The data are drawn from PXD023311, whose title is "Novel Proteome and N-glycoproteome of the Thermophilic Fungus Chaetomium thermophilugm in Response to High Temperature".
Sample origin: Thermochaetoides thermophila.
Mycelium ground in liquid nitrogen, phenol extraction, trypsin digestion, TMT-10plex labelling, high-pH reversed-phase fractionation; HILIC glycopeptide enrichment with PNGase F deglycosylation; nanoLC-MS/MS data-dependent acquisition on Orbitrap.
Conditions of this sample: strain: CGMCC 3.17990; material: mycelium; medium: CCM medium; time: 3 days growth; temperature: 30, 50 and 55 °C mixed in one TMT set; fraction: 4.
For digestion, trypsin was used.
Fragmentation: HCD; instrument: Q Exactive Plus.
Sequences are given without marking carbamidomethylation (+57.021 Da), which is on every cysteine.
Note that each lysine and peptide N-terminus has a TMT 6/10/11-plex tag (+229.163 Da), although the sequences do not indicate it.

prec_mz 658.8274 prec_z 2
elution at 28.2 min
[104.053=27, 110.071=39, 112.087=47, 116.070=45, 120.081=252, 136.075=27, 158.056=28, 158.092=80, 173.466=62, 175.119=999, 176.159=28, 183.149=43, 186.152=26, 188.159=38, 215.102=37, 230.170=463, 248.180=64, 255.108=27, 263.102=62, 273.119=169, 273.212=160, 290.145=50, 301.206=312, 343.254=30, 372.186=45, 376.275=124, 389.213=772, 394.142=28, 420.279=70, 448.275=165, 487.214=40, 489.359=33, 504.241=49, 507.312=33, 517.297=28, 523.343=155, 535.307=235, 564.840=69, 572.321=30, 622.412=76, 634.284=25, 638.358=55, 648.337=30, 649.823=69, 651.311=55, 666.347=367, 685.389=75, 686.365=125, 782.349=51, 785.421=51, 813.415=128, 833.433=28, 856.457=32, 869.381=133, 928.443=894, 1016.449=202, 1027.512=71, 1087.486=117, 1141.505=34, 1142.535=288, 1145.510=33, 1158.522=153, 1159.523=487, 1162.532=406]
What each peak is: y1 at 175.119, y2 at 290.145, y3 at 389.213, y4 at 504.241, y5 at 651.311, y6 at 782.349, y7 at 869.381, y8 at 1016.449, b1 at 301.206, b2 at 448.275, b3 at 535.307, b4 at 666.347, b5 at 813.415, b6 at 928.443, b7 at 1027.512, b8 at 1142.535, y1-NH3 at 158.092, y2-NH3 at 273.119, y3-NH3 at 372.186, y4-NH3 at 487.214, y5-NH3 at 634.284, b3-H2O at 517.297, b4-H2O at 648.337, a1 at 273.212, a2 at 420.279, a3 at 507.312, a5 at 785.421, p-H2O++ at 649.823, internal DV at 215.102, internal FD at 263.102, internal MFD at 394.142, imm. M at 104.053, imm. R-NH3 at 112.087, imm. F at 120.081, whole tag at 230.170
Possible identities:
#1 AFSMFDVDR (0.99)
PTMs: only the fixed ones
Calculated mass: 1315.6434 Da
Mass error: -2.4 ppm
Explained intensity: 72%
Backbone bonds with an ion: 8 of 8
Source protein: Arginase (CTHT_0049080, G0SB67)
Residues: 260-268
Measured neutral mass: 1315.640 Da